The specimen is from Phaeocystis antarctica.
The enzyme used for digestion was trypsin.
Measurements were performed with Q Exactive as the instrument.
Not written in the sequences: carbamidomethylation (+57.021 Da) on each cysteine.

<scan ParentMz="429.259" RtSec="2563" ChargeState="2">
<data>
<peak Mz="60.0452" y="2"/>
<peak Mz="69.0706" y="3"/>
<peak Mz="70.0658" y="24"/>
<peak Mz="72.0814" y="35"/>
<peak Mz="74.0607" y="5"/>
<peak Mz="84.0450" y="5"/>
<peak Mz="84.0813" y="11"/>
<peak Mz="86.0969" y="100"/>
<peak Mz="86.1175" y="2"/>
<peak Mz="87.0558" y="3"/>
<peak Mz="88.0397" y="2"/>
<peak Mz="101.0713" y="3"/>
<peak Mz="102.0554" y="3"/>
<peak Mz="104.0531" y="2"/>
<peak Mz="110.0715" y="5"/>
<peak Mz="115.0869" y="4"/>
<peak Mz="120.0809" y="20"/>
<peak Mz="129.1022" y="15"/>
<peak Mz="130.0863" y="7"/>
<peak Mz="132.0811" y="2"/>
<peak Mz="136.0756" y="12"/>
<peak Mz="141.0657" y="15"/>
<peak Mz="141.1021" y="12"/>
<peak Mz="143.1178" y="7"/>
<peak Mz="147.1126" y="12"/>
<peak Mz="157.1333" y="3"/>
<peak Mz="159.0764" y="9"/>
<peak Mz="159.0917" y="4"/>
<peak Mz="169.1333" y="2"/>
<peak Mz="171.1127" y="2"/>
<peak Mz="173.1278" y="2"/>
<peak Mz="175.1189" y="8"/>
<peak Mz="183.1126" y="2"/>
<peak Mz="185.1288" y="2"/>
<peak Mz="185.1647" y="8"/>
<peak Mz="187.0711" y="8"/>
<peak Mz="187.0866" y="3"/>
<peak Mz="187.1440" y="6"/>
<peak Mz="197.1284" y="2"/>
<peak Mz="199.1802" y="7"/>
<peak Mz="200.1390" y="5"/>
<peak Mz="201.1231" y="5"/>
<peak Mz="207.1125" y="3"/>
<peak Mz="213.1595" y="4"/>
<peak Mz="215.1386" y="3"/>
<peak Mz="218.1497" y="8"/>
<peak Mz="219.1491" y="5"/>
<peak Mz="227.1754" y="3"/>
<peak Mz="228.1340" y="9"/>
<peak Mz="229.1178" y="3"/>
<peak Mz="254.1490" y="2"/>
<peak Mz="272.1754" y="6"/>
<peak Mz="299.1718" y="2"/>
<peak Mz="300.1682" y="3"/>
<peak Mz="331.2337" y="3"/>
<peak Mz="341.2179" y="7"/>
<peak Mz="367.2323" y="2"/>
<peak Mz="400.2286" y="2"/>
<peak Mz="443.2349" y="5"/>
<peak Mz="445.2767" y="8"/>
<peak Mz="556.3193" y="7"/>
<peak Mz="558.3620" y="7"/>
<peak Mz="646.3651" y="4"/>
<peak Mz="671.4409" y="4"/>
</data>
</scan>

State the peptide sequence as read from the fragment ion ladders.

The neutral mass of the precursor (m/z 429.259, 2+) is 856.503 Da.

The y-ion series, read from the C-terminus, with a start of 19.018 (water plus a proton):
y1 147.1126: +128.0948 = K
y2 218.1497: +71.0371 = A
y3 331.2337: +113.0840 = L/I
y4 445.2767: +114.0430 = N
y5 558.3620: +113.0853 = L/I
y6 671.4409: +113.0789 = L/I
Final y -> MH+: 186.07 = a gap consistent with W, or A + D, or E + G

Result: [gap 186.07]LLNLAK, incomplete where a mass is shown. L = Leu or Ile.

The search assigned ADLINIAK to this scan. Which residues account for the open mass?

Gap 186.07 -> AD (186.064)
Total: 856.502 Da calculated, 856.503 Da from the precursor.

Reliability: 0.99
Fragment matches: 84.08 imm K-NH3 | 86.10 imm L/I | 87.06 imm N | 88.04 imm D | 129.10 y1-H2O | 130.09 y1-NH3 | 147.11 y1 | 159.08 a2 | 187.07 b2 | 200.14 y2-H2O | 201.12 y2-NH3 | 218.15 y2 | 299.17 internal NIA | 331.23 y3 | 341.22 internal LIN | 445.28 y4 | 558.36 y5 | 671.44 y6